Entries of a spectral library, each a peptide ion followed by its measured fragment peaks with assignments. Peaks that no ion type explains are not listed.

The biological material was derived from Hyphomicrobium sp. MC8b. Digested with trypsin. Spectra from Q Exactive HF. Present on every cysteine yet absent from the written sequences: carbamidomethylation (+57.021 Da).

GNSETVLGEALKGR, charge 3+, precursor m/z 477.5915
155.045 : 35.9 "b2-NH3" | 172.071 : 26.9 "b2" | 175.119 : 64.1 "y1" | 232.140 : 21.6 "y2" | 360.233 : 24.9 "y3" | 365.716 : 28.1 "y7 2+" |
422.253 : 25.8 "y8 2+" | 473.319 : 23.8 "y4" | 544.357 : 44.6 "y5" | 673.392 : 15.8 "y6" | 730.419 : 100.0 "y7" | 843.502 : 65.7 "y8"
Est. probability: 99%

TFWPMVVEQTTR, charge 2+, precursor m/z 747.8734
120.080 : 11.3 "Imm-F" | 158.092 : 1.3 "y1-NH3" | 159.091 : 100.0 "Imm-W" | 175.119 : 11.2 "y1" | 201.105 : 9.7 "int(PM-CO)" | 221.128 : 37.3 "a2" |
229.100 : 14.3 "int(PM)" | 249.122 : 9.6 "b2" | 328.167 : 10.6 "int(PMV)" | 377.213 : 1.4 "y3" | 505.272 : 11.9 "y4" | 530.772 : 2.2 "y9 2+" |
634.314 : 10.3 "y5" | 733.381 : 21.8 "y6" | 832.449 : 21.2 "y7" | 963.494 : 15.7 "y8" | 1043.514 : 4.1 "y9-NH3" | 1060.542 : 83.7 "y9" |
1246.623 : 5.9 "y10"
Est. probability: 99%